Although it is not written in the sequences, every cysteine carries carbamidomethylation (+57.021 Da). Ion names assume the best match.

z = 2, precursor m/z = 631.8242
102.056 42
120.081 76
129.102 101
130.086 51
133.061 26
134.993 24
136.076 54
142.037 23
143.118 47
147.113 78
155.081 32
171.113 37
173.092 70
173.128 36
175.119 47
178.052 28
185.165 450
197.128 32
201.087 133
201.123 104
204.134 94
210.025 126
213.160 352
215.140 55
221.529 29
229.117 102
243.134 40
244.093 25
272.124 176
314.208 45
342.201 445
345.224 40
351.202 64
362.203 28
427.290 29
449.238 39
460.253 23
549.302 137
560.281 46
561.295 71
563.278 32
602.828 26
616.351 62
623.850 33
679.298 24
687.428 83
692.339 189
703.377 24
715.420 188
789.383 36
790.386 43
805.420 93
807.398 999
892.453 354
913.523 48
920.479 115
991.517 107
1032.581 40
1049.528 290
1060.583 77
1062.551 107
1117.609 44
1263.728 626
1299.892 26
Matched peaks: 175.119 [y1], 345.224 [y3], 460.253 [y4], 561.295 [y5], 692.339 [y6], 805.420 [y7], 892.453 [y8], 991.517 [y9], 1062.551 [y10], 201.087 [b2], 272.124 [b3], 173.092 [a2], 102.056 [Imm-E]
Putative peptide: AEAVSIMTDAVR
Estimated confidence: 99%
Lower-ranked matches: none
Modified residues: none
Formula: C52H91N15O19S
Precursor mass error: +0.2 ppm
Cleavages seen: 9 of 11
Neutral mass: 1261.634 Da

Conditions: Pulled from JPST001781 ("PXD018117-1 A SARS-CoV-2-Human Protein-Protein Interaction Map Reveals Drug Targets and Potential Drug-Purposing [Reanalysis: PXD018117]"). Tagged SARS-CoV-2 proteins expressed in human cells, affinity purified with interacting host proteins, digested and analysed by LC-MS/MS on a Q Exactive Plus; results processed with MaxQuant. Enzymatic digestion was performed using trypsin. Mass spectrometer: Q Exactive Plus.